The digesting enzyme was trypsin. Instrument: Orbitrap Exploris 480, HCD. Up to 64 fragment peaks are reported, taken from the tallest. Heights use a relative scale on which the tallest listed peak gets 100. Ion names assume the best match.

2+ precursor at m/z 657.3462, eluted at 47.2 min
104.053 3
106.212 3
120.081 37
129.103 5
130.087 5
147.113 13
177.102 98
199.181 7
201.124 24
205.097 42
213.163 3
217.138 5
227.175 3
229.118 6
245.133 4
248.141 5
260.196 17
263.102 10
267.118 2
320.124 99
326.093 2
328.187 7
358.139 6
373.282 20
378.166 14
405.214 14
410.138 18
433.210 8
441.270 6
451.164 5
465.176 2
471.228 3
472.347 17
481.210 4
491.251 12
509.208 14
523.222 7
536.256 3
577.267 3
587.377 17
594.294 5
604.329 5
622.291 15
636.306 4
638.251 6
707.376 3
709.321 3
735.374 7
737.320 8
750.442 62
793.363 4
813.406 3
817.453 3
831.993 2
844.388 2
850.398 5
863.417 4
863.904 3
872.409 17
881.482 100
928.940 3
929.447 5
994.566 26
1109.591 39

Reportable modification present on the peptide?
Negative.

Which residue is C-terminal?
Lysine, K.

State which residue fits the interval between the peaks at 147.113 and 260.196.
The spacing comes out at 113.083. That corresponds to leucine or isoleucine (L/I), residue mass 113.084.

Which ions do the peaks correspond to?
881.482 = y7; 320.124 = b3; 177.102 = a2; 750.442 = y6; 205.097 = b2; 1109.591 = y9; 120.081 = F immonium; 994.566 = y8; 201.124 = internal DI-28; 373.282 = y3; 410.138 = internal MYD; 587.377 = y5; 260.196 = y2; 472.347 = y4; 405.214 = a4; 378.166 = internal YDV; 509.208 = internal MYDV; 147.113 = y1; 491.251 = internal YDVL; 263.102 = internal FD; 433.210 = b4; 328.187 = internal DVL; 199.181 = internal LL-28; 523.222 = internal DIMY; 229.118 = internal DI; 441.270 = internal DVLL; 217.138 = internal IM-28; 130.087 = y1-17; 129.103 = y1-18; 245.133 = internal IM; 104.053 = M immonium; 227.175 = internal LL

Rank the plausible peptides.
GFDIMYDVLLK
ID confidence: 99%

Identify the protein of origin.
Peptidoglycan-binding lysin domain protein (Celly_0224, F0RH21, Cellulophaga lytica), residues 737 to 747.

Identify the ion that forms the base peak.
That peak, m/z 881.482, is y7: the last 7 residues (MYDVLLK), charge 1+.